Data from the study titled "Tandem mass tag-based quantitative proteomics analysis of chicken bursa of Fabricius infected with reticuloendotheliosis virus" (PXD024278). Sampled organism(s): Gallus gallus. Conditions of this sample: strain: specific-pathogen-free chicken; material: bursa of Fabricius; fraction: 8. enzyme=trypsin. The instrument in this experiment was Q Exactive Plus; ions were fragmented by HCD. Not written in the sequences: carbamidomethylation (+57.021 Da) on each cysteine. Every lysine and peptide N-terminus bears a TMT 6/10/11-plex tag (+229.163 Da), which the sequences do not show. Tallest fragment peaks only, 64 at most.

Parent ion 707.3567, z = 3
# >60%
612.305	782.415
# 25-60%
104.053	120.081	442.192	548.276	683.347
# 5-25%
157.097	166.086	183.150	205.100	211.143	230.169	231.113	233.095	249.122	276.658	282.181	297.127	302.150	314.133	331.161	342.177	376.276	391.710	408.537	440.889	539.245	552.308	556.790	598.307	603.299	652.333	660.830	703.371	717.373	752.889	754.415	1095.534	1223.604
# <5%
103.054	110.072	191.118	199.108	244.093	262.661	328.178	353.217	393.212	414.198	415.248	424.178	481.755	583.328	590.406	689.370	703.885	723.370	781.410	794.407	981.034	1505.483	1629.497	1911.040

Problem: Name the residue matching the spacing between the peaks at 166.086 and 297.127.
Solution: The distance between the peaks is 131.041, which fits the residue mass of methionine (M), 131.040.

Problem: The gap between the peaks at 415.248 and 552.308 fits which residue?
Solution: The observed gap, 137.060, agrees with the residue mass of histidine (H), 137.059.

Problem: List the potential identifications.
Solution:
* GAGHMVPTDQPLAAFTMF - 0.99

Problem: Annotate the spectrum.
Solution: b10^2 612.305, b6 782.415, imm F 120.081, imm M 104.053, b5 683.347, int. PTDQ 442.192, b9^2 548.276, b5^2 342.177, b4 552.308, b12^2 717.373, b4^2 276.658, b11^2 660.830, int. PLA 282.181, b6^2 391.710, int. TM-28 205.100, int. FT-18 231.113, b10 1223.604, int. PL-28 183.150, int. PL 211.143, tag ion 230.169, y2 297.127, int. PTDQP 539.245, b13^2 752.889, b9 1095.534, int. PTD 314.133, b10-18^2 603.299, y1 166.086, int. FT 249.122, int. TM 233.095, b8-18^2 481.755, int. PLAA 353.217, int. PT 199.108, imm H 110.072, b3 415.248, int. DQ 244.093

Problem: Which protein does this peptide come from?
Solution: Lysosomal protective protein (CTSA, A0A8V0YMN1), residues 1102 to 1119.